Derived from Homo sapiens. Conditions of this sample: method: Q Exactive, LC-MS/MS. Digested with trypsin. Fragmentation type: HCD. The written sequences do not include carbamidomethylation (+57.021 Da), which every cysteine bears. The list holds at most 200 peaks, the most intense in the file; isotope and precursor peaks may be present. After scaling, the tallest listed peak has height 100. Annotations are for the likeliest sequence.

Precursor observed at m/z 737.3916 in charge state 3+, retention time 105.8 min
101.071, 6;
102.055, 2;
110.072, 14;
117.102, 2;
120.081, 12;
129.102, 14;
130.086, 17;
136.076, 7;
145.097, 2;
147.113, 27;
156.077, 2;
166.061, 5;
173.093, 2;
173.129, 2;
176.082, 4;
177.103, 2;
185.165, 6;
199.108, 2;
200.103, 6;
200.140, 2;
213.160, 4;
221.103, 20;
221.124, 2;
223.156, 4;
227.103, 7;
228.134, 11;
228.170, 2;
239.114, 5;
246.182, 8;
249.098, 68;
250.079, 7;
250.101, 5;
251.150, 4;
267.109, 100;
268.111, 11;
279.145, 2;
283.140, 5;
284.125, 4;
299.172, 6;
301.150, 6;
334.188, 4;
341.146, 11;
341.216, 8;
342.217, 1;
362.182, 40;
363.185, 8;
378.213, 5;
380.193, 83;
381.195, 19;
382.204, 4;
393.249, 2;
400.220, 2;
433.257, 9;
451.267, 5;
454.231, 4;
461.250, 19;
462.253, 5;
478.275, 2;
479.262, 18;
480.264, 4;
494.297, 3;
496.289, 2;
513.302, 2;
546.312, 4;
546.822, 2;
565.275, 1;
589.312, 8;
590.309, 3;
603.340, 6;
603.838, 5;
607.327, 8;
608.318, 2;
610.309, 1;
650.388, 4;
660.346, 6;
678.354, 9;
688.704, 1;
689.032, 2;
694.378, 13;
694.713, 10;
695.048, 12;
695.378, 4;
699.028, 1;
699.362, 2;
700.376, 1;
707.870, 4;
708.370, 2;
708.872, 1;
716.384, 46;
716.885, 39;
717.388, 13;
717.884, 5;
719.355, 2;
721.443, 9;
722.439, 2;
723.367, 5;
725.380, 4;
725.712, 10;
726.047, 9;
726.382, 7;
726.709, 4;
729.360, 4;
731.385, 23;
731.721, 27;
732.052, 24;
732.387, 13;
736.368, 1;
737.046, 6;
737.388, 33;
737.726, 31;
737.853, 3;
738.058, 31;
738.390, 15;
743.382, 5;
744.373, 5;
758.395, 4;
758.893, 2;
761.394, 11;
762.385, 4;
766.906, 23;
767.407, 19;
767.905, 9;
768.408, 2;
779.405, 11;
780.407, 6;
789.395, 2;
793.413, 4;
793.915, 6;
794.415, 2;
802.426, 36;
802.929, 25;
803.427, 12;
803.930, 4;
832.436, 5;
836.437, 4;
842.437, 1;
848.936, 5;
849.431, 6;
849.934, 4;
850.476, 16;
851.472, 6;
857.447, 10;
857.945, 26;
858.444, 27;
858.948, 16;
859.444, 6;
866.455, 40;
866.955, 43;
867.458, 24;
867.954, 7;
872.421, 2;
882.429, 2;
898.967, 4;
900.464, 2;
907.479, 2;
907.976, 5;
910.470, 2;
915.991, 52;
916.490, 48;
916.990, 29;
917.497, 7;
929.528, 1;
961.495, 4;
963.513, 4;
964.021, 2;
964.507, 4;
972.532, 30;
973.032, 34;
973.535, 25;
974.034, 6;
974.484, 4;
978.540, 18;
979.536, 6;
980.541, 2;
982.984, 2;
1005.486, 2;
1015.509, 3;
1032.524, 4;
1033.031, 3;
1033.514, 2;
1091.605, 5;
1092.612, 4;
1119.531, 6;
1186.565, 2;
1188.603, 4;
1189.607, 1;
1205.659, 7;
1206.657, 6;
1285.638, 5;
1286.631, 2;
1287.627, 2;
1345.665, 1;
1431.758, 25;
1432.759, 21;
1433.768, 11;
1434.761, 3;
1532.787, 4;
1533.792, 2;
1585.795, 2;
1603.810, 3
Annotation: 147.113 (y1) | 246.182 (y2) | 393.249 (y3) | 494.297 (y4) | 650.388 (y5) | 721.443 (y6) | 850.476 (y7) | 978.540 (y8) | 1091.605 (y9) | 546.312 (y9^2) | 1205.659 (y10) | 603.340 (y10^2) | 1431.758 (y12) | 716.384 (y12^2) | 1532.787 (y13) | 766.906 (y13^2) | 802.426 (y14^2) | 866.455 (y15^2) | 915.991 (y16^2) | 972.532 (y17^2) | 694.378 (y18^3) | 267.109 (b2) | 380.193 (b3) | 479.262 (b4) | 607.327 (b5) | 678.354 (b6) | 779.405 (b7) | 1005.486 (b9) | 1119.531 (b10) | 982.984 (b17^2) | 1032.524 (b18^2) | 129.102 (y1-H2O) | 130.086 (y1-NH3) | 228.170 (y2-H2O) | 961.495 (y8-NH3) | 707.870 (y12-NH3^2) | 758.395 (y13-NH3^2) | 793.413 (y14-H2O^2) | 793.915 (y14-NH3^2) | 857.447 (y15-H2O^2) | 857.945 (y15-NH3^2) | 907.479 (y16-NH3^2) | 963.513 (y17-H2O^2) | 249.098 (b2-H2O) | 362.182 (b3-H2O) | 461.250 (b4-H2O) | 589.312 (b5-H2O) | 660.346 (b6-H2O) | 761.394 (b7-H2O) | 762.385 (b7-NH3) | 900.464 (b16-H2O^2) | 974.484 (b17-NH3^2) | 102.055 (a1) | 239.114 (a2) | 451.267 (a4) | 731.385 (p-H2O^3) | 737.388 (p^3) | 145.097 (internal-AT-CO) | 173.093 (internal-AT) | 185.165 (internal-LV-CO) | 199.108 (internal-TP) | 200.103 (internal-QA) | 200.140 (internal-VQ-CO) | 213.160 (internal-LV) | 223.156 (internal-HL-CO) | 227.103 (internal-PE) | 228.134 (internal-VQ) | 251.150 (internal-HL) | 283.140 (internal-QAT-H2O) | 299.172 (internal-VQA) | 301.150 (internal-QAT) | 341.146 (internal-PEN) | 341.216 (internal-LVQ) | 400.220 (internal-VQAT) | 454.231 (internal-PENL) | 478.275 (internal-HLVQ) | 101.071 (Imm-Q) | 110.072 (Imm-H) | 120.081 (Imm-F) | 250.101 (b2-H2O isotope) | 268.111 (b2 isotope) | 342.217 (internal-LVQ isotope) | 363.185 (b3-H2O isotope) | 381.195 (b3 isotope) | 462.253 (b4-H2O isotope) | 480.264 (b4 isotope) | 603.838 (y10^2 isotope) | 694.713 (y18^3 isotope) | 695.048 (y18^3 2nd isotope) | 695.378 (y18^3 3rd isotope) | 708.370 (y12-NH3^2 isotope) | 708.872 (y12-NH3^2 2nd isotope) | 716.885 (y12^2 isotope) | 717.388 (y12^2 2nd isotope) | 717.884 (y12^2 3rd isotope) | 731.721 (p-H2O^3 isotope) | 732.052 (p-H2O^3 2nd isotope) | 732.387 (p-H2O^3 3rd isotope) | 737.726 (p^3 isotope) | 738.058 (p^3 2nd isotope) | 738.390 (p^3 3rd isotope) | 758.893 (y13-NH3^2 isotope) | 767.407 (y13^2 isotope) | 767.905 (y13^2 2nd isotope) | 768.408 (y13^2 3rd isotope) | 780.407 (b7 isotope) | 794.415 (y14-NH3^2 isotope) | 802.929 (y14^2 isotope) | 803.427 (y14^2 2nd isotope) | 803.930 (y14^2 3rd isotope) | 851.472 (y7 isotope) | 858.444 (y15-NH3^2 isotope) | 858.948 (y15-NH3^2 2nd isotope) | 859.444 (y15-NH3^2 3rd isotope) | 866.955 (y15^2 isotope) | 867.458 (y15^2 2nd isotope) | 867.954 (y15^2 3rd isotope) | 907.976 (y16-NH3^2 isotope) | 916.490 (y16^2 isotope) | 916.990 (y16^2 2nd isotope) | 917.497 (y16^2 3rd isotope) | 964.021 (y17-H2O^2 isotope) | 973.032 (y17^2 isotope) | 973.535 (y17^2 2nd isotope) | 974.034 (y17^2 3rd isotope) | 979.536 (y8 isotope) | 980.541 (y8 2nd isotope) | 1033.031 (b18^2 isotope) | 1092.612 (y9 isotope) | 1206.657 (y10 isotope) | 1432.759 (y12 isotope) | 1433.768 (y12 2nd isotope) | 1434.761 (y12 3rd isotope) | 1533.792 (y13 isotope)
Suggested sequence: EHLVQATPENLQEARTFVK
Match confidence: firm
Protein: Inter-alpha-trypsin inhibitor heavy chain H3 (ITIH3, Q06033) | Organism: Homo sapiens | Precursor neutral mass: 2209.153 Da | Order not fixed by the main ion series: P8-E9